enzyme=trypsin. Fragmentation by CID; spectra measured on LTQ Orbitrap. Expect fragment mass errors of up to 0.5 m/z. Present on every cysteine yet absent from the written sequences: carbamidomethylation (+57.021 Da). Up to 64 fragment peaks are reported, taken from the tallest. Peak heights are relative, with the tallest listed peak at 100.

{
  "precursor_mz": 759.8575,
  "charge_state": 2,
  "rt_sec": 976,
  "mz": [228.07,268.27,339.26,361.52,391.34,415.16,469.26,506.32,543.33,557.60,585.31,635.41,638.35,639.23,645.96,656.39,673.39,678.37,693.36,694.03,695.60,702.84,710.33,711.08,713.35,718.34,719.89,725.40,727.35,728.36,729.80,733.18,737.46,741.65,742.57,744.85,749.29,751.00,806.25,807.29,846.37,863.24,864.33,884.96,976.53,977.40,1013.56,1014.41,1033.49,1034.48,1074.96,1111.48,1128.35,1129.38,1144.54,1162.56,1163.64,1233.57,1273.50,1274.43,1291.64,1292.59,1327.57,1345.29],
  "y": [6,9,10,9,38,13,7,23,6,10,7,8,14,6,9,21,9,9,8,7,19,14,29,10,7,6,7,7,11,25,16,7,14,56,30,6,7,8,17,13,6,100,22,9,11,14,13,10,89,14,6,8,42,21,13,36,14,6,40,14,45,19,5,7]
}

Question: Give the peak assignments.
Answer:
mz,ion
391.34,y3+
506.32,y4+
635.41,y5+
749.29,y6+
806.25,y7+
863.24,y8+
976.53,y9+
1033.49,y10+
1162.56,y11+
1291.64,y12+
710.33,y13++
228.07,b2+
543.33,b5+
656.39,b6+
713.35,b7+
1013.56,b10+
1128.35,b11+
846.37,y8-NH3+
1144.54,y11-H2O+
339.26,b3-H2O+
469.26,b4-NH3+
638.35,b6-H2O+
1111.48,b11-NH3+
1327.57,b13-NH3+
751.00,prec-H2O++
864.33,y8+ M+1
1014.41,b10+ M+1
1034.48,y10+ M+1
1129.38,b11+ M+1
1163.64,y11+ M+1
1292.59,y12+ M+1

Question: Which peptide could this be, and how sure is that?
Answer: VKEEGLGGNEDSER
Reliability: 99%

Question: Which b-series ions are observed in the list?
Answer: b2, b5, b6, b7, b10 and b11.

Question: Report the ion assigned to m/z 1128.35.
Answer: The ion b11+ gives the peak at m/z 1128.35; it corresponds to the first 11 residues (VKEEGLGGNED), charge 1+.